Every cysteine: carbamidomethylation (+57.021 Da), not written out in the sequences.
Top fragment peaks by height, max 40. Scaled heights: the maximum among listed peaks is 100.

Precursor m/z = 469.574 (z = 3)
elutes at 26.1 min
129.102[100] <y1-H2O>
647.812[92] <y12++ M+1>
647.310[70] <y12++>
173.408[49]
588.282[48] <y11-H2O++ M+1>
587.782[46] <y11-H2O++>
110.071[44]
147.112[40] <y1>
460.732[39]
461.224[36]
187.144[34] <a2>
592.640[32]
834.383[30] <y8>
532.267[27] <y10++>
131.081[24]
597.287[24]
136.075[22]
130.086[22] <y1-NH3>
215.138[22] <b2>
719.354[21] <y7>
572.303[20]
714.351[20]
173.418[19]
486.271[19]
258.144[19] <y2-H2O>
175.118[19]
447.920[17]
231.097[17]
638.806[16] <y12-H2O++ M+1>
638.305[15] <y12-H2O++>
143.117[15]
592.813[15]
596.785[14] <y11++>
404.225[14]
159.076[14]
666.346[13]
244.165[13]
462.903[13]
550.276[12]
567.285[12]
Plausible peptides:
  LTETKDGSGLEEK (prob. 99%)
Modifications: none | Formula: C58H99N15O25 | Intensity explained: 54% | Bonds covered: 6 of 12 | Stretches of unproven order: T4-K5, G7-E12

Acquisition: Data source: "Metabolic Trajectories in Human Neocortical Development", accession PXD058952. The origin of the sample is Homo sapiens. The digest was prepared with trypsin. Which instrument and fragmentation? Orbitrap Fusion and HCD.